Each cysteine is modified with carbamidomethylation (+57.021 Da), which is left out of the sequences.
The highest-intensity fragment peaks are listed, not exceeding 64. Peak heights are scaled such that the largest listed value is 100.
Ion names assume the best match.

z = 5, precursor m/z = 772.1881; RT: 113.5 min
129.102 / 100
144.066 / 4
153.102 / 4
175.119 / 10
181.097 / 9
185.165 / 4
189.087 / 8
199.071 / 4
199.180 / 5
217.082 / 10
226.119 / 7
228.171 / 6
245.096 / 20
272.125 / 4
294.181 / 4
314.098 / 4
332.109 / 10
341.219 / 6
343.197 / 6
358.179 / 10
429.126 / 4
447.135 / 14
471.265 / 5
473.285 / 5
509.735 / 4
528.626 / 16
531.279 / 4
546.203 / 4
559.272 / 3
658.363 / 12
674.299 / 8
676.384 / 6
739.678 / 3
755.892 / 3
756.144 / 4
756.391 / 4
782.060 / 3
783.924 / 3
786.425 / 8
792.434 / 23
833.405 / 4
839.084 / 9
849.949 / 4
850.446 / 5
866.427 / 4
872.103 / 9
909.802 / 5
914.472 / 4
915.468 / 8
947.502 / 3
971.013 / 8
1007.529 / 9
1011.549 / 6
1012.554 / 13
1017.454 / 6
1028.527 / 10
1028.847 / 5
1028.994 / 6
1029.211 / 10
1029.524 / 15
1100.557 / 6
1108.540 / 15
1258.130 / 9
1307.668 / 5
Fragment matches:
y1: 175.12
y4: 473.29
y6: 658.36
y7: 786.43
y8: 915.47
y14^2+: 792.43
y14^3+: 528.63
y15^2+: 849.95
y16^2+: 914.47
y17^2+: 971.01
y18^2+: 1028.53
y19^2+: 1108.54
y20^3+: 782.06
y22^2+: 1258.13
y22^3+: 839.08
y23^2+: 1307.67
y23^3+: 872.10
y24^3+: 909.80
y25^3+: 947.50
y27^3+: 1028.85
b2: 228.17
b3: 343.20
b5: 559.27
b6: 674.30
b9: 1017.45
y14-17^2+: 783.92
a5: 531.28
internal DTD-18: 314.10
internal DTD: 332.11
internal PM[Oxidation]I: 358.18
internal DTDD: 447.14
internal PM[Oxidation]IL: 471.27
y15^2+ M+1: 850.45
Best match: VKDTDDVPM[Oxidation]ILVGNKCDLEDERVVGKEQGQNLAR (99%)
Mods: oxidation on M9 | Chemical formula: C160H270N48O58S2 | Calculated mass: 3855.9095 Da | Explained intensity: 47% | Order taken from the database: V1-K2, T4-D5, P8-M9, G13-N14, E21-K26, G29-Q30, N31-A33

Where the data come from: Organism of origin: Homo sapiens. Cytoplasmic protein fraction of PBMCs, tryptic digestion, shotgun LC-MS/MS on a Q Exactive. Sample conditions: material: peripheral blood mononuclear cells; treatment: inflammatory stimulation; extract: cytoplasmic protein fraction; method: Q Exactive, shotgun LC-MS/MS. Digest: trypsin. The data were collected using HCD fragmentation.